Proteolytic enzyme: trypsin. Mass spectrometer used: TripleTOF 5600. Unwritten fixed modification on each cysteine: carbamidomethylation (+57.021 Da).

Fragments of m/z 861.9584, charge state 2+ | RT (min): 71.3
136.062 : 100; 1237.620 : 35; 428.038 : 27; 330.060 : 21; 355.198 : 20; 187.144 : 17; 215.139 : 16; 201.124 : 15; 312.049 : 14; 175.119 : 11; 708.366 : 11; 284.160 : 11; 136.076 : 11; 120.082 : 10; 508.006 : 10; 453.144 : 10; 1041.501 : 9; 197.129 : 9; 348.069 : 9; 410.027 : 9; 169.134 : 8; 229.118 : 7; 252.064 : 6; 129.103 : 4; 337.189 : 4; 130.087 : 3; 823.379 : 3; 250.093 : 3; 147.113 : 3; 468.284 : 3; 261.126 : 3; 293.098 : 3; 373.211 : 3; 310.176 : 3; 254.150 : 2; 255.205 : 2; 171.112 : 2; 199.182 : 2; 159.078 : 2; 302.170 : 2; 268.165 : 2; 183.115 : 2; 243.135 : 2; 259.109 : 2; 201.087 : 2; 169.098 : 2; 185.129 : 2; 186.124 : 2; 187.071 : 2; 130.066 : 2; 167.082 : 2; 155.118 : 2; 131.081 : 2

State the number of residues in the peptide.
It contains 16 residues.

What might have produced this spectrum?
TLSALPVFADSLFADR
Match confidence: 99%

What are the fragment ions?
imm(F)	120.082
y1	175.119
a2	187.144
b2-18	197.129
b2	215.139
b3-18	284.160
b3	302.170
b4-18	355.198
b4	373.211
b5-18	468.284
y6	708.366
y9	1041.501
y11	1237.620